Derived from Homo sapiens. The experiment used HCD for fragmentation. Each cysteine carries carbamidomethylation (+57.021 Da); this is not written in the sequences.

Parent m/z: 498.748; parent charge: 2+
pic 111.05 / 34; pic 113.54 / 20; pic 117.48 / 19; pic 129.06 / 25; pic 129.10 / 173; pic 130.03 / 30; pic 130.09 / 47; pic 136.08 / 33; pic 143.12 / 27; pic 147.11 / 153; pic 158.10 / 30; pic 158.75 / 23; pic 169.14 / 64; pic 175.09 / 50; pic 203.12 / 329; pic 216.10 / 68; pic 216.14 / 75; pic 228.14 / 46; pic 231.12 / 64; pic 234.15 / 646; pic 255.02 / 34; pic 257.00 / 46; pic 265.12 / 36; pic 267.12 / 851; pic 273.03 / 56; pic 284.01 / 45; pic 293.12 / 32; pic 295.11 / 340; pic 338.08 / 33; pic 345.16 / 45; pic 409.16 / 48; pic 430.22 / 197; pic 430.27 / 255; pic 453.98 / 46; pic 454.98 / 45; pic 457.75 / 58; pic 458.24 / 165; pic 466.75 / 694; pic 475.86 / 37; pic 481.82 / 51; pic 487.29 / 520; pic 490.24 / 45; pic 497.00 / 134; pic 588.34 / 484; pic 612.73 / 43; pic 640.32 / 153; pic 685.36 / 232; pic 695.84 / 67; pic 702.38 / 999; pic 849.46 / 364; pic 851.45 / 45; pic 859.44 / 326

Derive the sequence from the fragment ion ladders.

With m/z 498.748 and charge 2+, the precursor has a neutral mass of 995.481 Da.

We read the y series from the C-terminus, starting from water plus a proton (19.018):
y1 147.11: +128.09 = K
y2 234.15: +87.04 = S
y4 430.27: +196.12 = a mass that would fit P + V
y5 487.29: +57.02 = G
y6 588.34: +101.05 = T
y7 702.38: +114.04 = N
y8 849.46: +147.08 = F
Gap from the last y ion to MH+: 147.03 = M(+15.99)

b series, read from the N-terminus, starting from a proton (1.007):
b2 295.11: +294.10 = a mass that would fit F + M(+15.99), or M + Y
b3 409.16: +114.05 = N

What the steps support is M[Oxidation]FNTG[196.12 Da]SK; they leave the rest open.

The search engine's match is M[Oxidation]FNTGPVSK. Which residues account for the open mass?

The gap of 196.12 is PV, calculated 196.121.
The peptide's calculated mass is 995.475 Da.

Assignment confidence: high
Assignments:
702.38  y7
267.12  a2
466.75  p-CH4SO(2+)
234.15  y2
487.29  y5
588.34  y6
849.46  y8
295.11  b2
430.27  y4
685.36  y7-NH3
129.10  y1-H2O
147.11  y1
216.14  y2-H2O
216.10  internal NT
231.12  b2-CH4SO
409.16  b3
130.09  y1-NH3
345.16  b3-CH4SO
490.24  p-NH3(2+)